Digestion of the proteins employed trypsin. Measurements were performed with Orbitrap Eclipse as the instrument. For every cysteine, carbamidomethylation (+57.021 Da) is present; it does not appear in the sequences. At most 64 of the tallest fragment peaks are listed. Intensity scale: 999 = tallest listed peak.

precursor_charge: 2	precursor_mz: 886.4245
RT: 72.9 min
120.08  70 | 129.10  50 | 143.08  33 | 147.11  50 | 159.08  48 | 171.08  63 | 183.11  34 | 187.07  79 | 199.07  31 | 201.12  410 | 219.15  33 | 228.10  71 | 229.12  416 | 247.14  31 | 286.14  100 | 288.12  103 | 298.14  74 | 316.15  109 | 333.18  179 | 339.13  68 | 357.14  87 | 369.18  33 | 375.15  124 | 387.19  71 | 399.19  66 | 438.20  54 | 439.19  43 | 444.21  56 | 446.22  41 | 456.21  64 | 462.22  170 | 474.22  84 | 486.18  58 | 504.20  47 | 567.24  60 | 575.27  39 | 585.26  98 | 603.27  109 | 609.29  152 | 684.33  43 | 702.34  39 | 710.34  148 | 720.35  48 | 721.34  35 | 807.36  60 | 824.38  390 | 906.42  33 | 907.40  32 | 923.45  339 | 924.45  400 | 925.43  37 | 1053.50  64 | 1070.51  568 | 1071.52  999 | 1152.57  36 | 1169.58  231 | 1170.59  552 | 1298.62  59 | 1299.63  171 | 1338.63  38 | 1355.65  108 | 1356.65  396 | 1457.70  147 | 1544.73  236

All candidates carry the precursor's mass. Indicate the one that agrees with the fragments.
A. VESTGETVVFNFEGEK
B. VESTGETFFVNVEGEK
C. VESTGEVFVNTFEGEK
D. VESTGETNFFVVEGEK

C, peptide VESTGEVFVNTFEGEK. b and y ions matched in the spectrum: 11 for A, 10 for B, 16 for C and 10 for D.

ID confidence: 0.99
What each peak is:
- y1, 147.11
- y3, 333.18
- y4, 462.22
- y5, 609.29
- y6, 710.34
- y7, 824.38
- y8, 923.45
- y9, 1070.51
- y10, 1169.58
- y11, 1298.62
- y12, 1355.65
- b2, 229.12
- b3, 316.15
- b5, 474.22
- b6, 603.27
- b7, 702.34
- y1-H2O, 129.10
- y4-H2O, 444.21
- y8-NH3, 906.42
- y9-NH3, 1053.50
- y10-NH3, 1152.57
- y12-NH3, 1338.63
- b3-H2O, 298.14
- b4-H2O, 399.19
- b5-H2O, 456.21
- b6-H2O, 585.26
- b7-H2O, 684.33
- a2, 201.12
- a5, 446.22
- a6, 575.27
- int. TG, 159.08
- int. GE, 187.07
- int. VF-CO, 219.15
- int. VF, 247.14
- int. GEV, 286.14
- int. TGE, 288.12
- int. ESTG, 375.15
- int. TGEV, 387.19
- imm F, 120.08